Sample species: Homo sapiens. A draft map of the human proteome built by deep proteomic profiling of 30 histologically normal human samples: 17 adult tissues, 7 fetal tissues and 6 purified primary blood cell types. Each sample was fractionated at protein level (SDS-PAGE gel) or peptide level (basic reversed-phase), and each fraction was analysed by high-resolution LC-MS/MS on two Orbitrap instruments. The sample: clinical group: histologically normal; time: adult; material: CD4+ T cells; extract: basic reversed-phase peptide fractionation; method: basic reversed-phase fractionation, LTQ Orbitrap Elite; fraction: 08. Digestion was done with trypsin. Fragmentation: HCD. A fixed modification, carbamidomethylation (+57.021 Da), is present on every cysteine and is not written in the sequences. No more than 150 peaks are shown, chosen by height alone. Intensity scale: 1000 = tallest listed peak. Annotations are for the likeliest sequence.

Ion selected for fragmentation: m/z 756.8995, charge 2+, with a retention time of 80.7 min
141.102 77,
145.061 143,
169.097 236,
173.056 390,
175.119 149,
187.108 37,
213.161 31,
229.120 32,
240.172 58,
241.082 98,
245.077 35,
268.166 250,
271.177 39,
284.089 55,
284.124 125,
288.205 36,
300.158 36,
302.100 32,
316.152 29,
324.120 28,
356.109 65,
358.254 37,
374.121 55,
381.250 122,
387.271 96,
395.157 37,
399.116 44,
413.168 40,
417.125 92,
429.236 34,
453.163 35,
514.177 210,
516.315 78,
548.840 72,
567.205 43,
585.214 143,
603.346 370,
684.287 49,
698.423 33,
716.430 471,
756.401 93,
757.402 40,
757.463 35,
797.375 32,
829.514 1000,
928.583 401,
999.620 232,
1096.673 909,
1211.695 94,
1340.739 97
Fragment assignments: 175.119 y1, 288.205 y2, 387.271 y3, 516.315 y4, 603.346 y5, 716.430 y6, 829.514 y7, 928.583 y8, 999.620 y9, 1096.673 y10, 548.840 y10^2, 1211.695 y11, 1340.739 y12, 173.056 b1, 302.100 b2, 417.125 b3, 514.177 b4, 585.214 b5, 684.287 b6, 797.375 b7, 271.177 y2-NH3, 698.423 y6-H2O, 284.089 b2-H2O, 399.116 b3-H2O, 567.205 b5-H2O, 145.061 a1, 141.102 internal PA-CO, 169.097 internal PA, 213.161 internal VL, 229.120 internal EV, 245.077 internal ED, 268.166 internal PAV, 284.124 internal DPA, 316.152 internal SEV, 381.250 internal PAVL, 413.168 internal EDPA, 429.236 internal ISEV
Match: [Carbamyl]-EEDPAVLISEVLR
Est. probability: 0.99
Competing matches: -
Modified residues: carbamylation on the N-terminus
Elemental formula: C65H109N17O24
Calculated monoisotopic mass: 1511.7831 Da
Precursor mass error: +0.9 ppm
Intensity explained: 91%
Organism: Homo sapiens
Observed mass: 1511.784 Da